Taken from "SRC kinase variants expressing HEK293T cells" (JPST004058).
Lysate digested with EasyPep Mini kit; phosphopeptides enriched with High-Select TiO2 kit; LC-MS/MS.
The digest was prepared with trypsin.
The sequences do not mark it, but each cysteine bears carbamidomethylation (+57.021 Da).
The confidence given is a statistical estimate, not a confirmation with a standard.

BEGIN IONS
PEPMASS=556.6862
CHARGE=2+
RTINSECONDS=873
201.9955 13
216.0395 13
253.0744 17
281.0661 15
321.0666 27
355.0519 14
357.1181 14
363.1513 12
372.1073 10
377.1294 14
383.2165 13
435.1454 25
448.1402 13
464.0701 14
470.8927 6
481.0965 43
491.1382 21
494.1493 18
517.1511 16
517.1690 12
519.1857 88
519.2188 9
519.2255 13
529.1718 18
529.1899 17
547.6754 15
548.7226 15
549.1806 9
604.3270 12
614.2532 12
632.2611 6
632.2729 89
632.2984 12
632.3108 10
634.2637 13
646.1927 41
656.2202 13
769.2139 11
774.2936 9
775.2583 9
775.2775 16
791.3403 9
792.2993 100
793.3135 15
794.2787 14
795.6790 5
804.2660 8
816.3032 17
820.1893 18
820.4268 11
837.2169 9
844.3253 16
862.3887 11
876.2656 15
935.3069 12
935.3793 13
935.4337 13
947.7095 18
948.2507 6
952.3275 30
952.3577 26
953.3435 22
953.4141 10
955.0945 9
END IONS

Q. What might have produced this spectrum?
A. CCCIY(ph)EK, probability 0.99

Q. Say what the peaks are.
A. b2 321.0666, b3 481.0965, CIY(ph) internal 517.1511, y3 519.1857, p-H2O++ 547.6754, y4-H2O 614.2532, y4 632.2729, CIY(ph)E internal 646.1927, y5-H2O 774.2936, y5-NH3 775.2775, y5 792.2993, b5 837.2169, y6-NH3 935.3069, b6-H2O 948.2507, y6 952.3275

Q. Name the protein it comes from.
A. E3 ubiquitin-protein ligase PPP1R11 (PPP1R11, O60927), residues 60 to 66.

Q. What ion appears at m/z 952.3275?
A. The ion y6 accounts for m/z 952.3275: the last 6 residues (CCIYEK), charge 1+.

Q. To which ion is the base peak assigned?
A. Ion: y5. m/z: 792.2993. Corresponds to the last 5 residues (CIYEK), charge 1+.

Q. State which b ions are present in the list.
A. b2, b3 and b5.